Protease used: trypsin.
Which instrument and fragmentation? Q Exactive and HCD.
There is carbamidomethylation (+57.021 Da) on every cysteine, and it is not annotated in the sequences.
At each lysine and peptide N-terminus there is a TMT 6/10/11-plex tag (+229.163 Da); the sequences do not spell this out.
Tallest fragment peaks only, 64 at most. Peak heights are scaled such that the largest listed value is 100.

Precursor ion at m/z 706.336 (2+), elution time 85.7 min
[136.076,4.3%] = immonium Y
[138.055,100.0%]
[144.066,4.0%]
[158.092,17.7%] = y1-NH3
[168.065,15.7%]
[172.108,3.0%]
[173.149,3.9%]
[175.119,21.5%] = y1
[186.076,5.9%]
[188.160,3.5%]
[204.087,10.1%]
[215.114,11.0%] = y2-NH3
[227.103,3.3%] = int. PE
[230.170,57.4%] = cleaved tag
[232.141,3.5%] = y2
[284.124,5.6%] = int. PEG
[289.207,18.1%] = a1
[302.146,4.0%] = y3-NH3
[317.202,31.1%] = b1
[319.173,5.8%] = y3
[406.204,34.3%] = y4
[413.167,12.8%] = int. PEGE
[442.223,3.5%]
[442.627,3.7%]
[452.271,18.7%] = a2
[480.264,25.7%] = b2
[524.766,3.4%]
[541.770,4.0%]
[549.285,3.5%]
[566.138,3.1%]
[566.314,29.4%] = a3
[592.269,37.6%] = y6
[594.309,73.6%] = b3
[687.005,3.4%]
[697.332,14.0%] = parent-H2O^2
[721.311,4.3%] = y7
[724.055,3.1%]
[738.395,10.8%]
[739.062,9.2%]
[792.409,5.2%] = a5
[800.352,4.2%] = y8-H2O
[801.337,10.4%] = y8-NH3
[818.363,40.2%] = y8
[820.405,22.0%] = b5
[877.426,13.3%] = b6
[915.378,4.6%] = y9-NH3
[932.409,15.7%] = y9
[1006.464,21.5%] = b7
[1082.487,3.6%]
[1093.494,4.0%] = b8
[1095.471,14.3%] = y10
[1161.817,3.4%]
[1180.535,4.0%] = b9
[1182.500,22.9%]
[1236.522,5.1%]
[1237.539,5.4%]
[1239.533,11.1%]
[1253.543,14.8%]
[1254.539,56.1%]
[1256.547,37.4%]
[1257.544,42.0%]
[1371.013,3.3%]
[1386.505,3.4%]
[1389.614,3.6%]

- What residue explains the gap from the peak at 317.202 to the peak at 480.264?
  The residue mass of tyrosine (Y) is 163.063, which matches the gap of 163.062.

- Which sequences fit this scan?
  SYNPEGESSGR
Probability: 99%